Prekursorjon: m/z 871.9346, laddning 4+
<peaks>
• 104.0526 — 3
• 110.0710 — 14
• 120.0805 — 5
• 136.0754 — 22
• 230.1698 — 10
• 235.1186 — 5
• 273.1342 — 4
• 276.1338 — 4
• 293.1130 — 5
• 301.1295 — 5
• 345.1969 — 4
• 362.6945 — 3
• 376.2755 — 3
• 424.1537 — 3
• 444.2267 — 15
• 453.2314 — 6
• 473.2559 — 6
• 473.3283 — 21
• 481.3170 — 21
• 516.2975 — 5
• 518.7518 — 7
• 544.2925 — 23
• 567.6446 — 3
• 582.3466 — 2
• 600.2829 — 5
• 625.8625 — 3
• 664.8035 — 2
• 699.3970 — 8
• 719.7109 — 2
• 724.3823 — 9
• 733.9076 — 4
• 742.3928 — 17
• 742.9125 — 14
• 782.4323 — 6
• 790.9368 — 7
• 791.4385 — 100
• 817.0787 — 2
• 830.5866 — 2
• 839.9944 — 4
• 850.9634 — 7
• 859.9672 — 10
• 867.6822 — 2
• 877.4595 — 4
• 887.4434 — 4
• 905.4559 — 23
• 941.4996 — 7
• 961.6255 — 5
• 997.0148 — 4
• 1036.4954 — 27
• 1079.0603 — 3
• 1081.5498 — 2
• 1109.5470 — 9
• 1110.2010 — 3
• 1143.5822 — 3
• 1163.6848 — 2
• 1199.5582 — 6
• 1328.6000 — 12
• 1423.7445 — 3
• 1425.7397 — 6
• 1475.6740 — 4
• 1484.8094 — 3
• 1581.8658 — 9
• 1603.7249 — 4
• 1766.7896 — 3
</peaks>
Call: (tmt)-DAGAPTYMYEFQYHPSFSSDMK(tmt)PK(tmt)
Match confidence: 99%
PTMs: a TMT 6/10/11-plex tag on the N-terminus, a TMT 6/10/11-plex tag on K22 and a TMT 6/10/11-plex tag on K24 | Monoisotopic mass: 3483.7088 Da | Error: +0.1 ppm | Share of listed intensity explained: 86% | Cleavages seen: 20 of 23 | Measured neutral mass: 3483.709 Da
Peak annotations: y1 at 376.2755; y2 at 473.3283; y3 at 830.5866; y4 at 961.6255; y4^2+ at 481.3170; y6 at 1163.6848; y6^2+ at 582.3466; y7^2+ at 625.8625; y8^2+ at 699.3970; y9 at 1484.8094; y9^2+ at 742.9125; y10 at 1581.8658; y10^2+ at 791.4385; y11^2+ at 859.9672; y12^2+ at 941.4996; y14^2+ at 1079.0603; y14^3+ at 719.7109; y15^2+ at 1143.5822; y16^3+ at 817.0787; b1 at 345.1969; b3 at 473.2559; b4 at 544.2925; b6 at 742.3928; b7 at 905.4559; b8 at 1036.4954; b9 at 1199.5582; b10 at 1328.6000; b11 at 1475.6740; b12 at 1603.7249; b13 at 1766.7896; y9-18^2+ at 733.9076; y10-18^2+ at 782.4323; y11-18^2+ at 850.9634; y13-17^2+ at 997.0148; b6-18 at 724.3823; b7-18 at 887.4434; a4 at 516.2975; a7 at 877.4595; precursor-17^4+ at 867.6822; int(HP) at 235.1186; int(YH-28) at 273.1342; int(FQ) at 276.1338; int(YE) at 293.1130; int(YH) at 301.1295; int(MYE) at 424.1537; immonium M at 104.0526; immonium H at 110.0710; immonium F at 120.0805; immonium Y at 136.0754; whole tag at 230.1698

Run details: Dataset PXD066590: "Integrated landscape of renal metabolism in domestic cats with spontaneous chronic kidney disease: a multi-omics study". The sample is from Felis catus. Experimental condition: material: kidney medulla. The proteins were cleaved with trypsin. MS used: Orbitrap Fusion Lumos.